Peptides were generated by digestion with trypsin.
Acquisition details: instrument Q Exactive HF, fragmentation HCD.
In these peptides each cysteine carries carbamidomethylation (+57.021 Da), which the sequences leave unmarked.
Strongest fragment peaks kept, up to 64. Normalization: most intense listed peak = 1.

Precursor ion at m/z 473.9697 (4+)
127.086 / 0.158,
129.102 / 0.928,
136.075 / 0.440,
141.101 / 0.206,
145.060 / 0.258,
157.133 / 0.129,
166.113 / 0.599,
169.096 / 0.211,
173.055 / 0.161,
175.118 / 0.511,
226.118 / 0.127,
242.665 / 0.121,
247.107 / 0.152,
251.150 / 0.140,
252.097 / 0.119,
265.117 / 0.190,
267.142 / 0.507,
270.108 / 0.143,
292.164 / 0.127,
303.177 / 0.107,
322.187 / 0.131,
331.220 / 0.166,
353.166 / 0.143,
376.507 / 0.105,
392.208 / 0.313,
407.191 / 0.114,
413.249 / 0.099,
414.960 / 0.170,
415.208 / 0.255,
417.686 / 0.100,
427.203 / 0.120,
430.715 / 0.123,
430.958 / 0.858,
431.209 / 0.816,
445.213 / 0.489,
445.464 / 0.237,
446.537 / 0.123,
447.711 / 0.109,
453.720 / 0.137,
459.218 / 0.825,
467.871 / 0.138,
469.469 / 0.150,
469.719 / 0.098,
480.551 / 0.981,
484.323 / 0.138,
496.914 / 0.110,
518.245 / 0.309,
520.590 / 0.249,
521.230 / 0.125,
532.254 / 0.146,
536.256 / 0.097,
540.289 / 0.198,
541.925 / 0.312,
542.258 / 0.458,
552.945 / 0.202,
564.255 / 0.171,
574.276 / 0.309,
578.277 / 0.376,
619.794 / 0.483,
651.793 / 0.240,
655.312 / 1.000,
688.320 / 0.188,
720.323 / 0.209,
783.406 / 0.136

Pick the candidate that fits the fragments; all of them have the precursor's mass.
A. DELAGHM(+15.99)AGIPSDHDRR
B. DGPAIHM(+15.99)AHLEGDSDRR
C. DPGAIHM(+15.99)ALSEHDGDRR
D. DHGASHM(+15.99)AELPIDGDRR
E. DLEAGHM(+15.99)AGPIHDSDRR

B
Totals of matched b and y ions: 3 for A, 15 for B, 10 for C, 3 for D and 4 for E.

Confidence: 0.99
Peak annotations:
m/z 145.06: a2+
m/z 166.11: y2++
m/z 173.06: b2+
m/z 175.12: y1+
m/z 226.12: int GPA
m/z 252.10: b3-H2O+
m/z 267.14: y4++
m/z 270.11: b3+
m/z 322.19: int AIH
m/z 331.22: y2+
m/z 353.17: y6++
m/z 417.69: y7++
m/z 430.96: y15++++
m/z 431.21: y15++++ 13C
m/z 445.21: y16++++
m/z 445.46: y16++++ 13C
m/z 469.47: precursor-H2O++++
m/z 469.72: precursor-H2O++++ 13C
m/z 480.55: y12+++
m/z 518.25: y13+++
m/z 541.93: y14+++
m/z 542.26: y14+++ 13C
m/z 574.28: y15+++
m/z 578.28: y10++
m/z 619.79: y11-CH4SO++
m/z 651.79: y11++
m/z 688.32: y12-CH4SO++
m/z 720.32: y12++